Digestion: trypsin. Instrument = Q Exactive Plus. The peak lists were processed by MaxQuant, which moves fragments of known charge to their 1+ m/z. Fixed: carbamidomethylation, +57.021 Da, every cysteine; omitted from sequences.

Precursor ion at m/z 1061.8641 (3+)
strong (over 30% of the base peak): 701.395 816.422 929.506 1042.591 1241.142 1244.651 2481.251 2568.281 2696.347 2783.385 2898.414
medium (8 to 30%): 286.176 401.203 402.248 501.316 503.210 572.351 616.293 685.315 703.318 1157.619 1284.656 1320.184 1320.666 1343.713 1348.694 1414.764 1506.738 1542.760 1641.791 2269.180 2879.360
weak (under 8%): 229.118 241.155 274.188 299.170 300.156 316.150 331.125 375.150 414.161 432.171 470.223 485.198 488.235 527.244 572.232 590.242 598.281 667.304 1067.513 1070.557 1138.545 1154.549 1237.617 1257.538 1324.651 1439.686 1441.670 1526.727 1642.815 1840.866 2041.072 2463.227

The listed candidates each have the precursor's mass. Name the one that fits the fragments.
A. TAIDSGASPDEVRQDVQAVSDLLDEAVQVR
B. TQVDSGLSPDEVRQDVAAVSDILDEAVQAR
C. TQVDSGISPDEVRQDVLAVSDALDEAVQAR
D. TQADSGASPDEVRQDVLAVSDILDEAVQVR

Choice A (TAIDSGASPDEVRQDVQAVSDLLDEAVQVR). Per candidate, the matched b and y ions number 30 for A, 0 for B, 0 for C and 14 for D.

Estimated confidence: confident
Explained peaks: 229.118 (int. ID) | 274.188 (y2) | 286.176 (b3) | 299.170 (int. VQA) | 300.156 (int. AID) | 316.150 (int. IDS) | 331.125 (int. DSGA) | 401.203 (b4) | 402.248 (y3) | 470.223 (b5-H2O) | 488.235 (b5) | 501.316 (y4) | 527.244 (b6-H2O) | 572.351 (y5) | 598.281 (b7-H2O) | 616.293 (b7) | 685.315 (b8-H2O) | 701.395 (y6) | 703.318 (b8) | 816.422 (y7) | 929.506 (y8) | 1042.591 (y9) | 1157.619 (y10) | 1241.142 (y22²⁺) | 1244.651 (y11) | 1284.656 (y23²⁺) | 1320.184 (y24²⁺) | 1343.713 (y12) | 1348.694 (y25²⁺) | 1414.764 (y13) | 1641.791 (b16) | 1840.866 (b18) | 2041.072 (y18) | 2269.180 (y20) | 2463.227 (y22-H2O) | 2481.251 (y22) | 2568.281 (y23) | 2696.347 (y25) | 2783.385 (y26) | 2898.414 (y27)